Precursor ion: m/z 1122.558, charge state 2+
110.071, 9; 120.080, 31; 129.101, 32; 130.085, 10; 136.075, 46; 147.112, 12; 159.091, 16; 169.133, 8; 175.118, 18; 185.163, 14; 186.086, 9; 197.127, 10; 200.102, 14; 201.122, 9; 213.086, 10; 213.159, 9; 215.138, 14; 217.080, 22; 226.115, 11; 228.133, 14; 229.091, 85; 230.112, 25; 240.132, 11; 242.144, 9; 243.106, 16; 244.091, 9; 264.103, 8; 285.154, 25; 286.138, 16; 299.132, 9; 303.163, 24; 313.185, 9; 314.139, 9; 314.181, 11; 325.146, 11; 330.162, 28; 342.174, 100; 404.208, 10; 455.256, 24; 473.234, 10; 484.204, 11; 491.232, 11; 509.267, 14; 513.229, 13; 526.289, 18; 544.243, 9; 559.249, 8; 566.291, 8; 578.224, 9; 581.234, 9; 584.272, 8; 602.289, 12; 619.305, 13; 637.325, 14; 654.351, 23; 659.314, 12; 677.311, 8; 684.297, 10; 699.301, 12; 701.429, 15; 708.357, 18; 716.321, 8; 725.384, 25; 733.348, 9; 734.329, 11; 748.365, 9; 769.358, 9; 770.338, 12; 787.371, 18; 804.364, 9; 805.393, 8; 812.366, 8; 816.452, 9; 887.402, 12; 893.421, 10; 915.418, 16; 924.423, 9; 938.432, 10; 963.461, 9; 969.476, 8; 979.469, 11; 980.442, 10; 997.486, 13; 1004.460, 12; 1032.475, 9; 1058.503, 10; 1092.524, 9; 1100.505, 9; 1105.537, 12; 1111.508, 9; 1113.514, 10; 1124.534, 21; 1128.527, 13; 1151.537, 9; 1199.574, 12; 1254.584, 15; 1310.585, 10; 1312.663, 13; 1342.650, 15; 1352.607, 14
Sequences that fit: {"NNILAQAGQSMLAQANQSTQGV": "almost certain"}
Chemical formula: C91H154N30O34S
Calculated monoisotopic mass: 2243.0964 Da
Share of listed intensity explained: 41%
Cleavages seen: 15 of 21
Measured neutral mass: 2243.101 Da
Specificity: one end was not made by the enzyme
Order taken from the database: G8-S10, L12-A13, Q20-V22
Identified fragments: b2 = 229.091 | y3-H2O = 285.154 | y3-NH3 = 286.138 | y3 = 303.163 | internal LAQ = 313.185 | a3 = 314.181 | b3-NH3 = 325.146 | b3 = 342.174 | y4 = 404.208 | b4 = 455.256 | y5-H2O = 473.234 | y5 = 491.232 | b5-NH3 = 509.267 | b5 = 526.289 | y6-NH3 = 602.289 | y6 = 619.305 | b6-NH3 = 637.325 | b6 = 654.351 | b7-NH3 = 708.357 | y7-NH3 = 716.321 | b7 = 725.384 | y7 = 733.348 | y8-NH3 = 787.371 | y8 = 804.364 | b9-NH3 = 893.421 | y9-NH3 = 915.418 | b10-H2O = 979.469 | b10 = 997.486 | b11-NH3 = 1111.508 | b11 = 1128.527 | b13 = 1312.663

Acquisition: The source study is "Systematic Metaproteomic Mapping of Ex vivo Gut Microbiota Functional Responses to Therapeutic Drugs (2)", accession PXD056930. Recorded for this sample: organism: human gut metagenome; material: feces (ex vivo cultured gut microbiota). Protease for the digest: trypsin. Fragmentation: HCD; instrument: Orbitrap Exploris 480.